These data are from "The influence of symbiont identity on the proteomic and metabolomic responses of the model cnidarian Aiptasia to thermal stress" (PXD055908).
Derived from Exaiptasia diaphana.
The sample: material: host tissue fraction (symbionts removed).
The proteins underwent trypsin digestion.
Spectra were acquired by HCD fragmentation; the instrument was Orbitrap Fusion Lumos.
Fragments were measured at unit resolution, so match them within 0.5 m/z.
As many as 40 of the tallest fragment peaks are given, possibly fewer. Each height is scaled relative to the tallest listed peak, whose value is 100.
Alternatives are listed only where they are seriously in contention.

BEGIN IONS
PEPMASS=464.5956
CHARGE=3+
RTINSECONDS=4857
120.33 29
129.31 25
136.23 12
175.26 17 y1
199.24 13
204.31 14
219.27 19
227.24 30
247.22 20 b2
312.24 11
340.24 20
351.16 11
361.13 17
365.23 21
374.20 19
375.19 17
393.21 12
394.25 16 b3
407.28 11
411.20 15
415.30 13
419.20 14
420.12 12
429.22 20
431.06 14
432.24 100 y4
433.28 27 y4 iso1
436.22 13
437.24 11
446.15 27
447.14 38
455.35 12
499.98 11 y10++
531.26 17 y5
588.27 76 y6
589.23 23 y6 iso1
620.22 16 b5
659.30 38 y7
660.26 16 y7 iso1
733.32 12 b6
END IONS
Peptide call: VFFPEIAGVGSLR [99%]
Calculated mass: 1390.7609 Da; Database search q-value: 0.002; From protein: Uncharacterized protein (A0A913X4C4); Protein positions: 549-561; Taxon: Exaiptasia diaphana; Precursor neutral mass: 1390.765 Da; Residues whose order the peaks leave open: V1-F2, P4-E5, G10-L12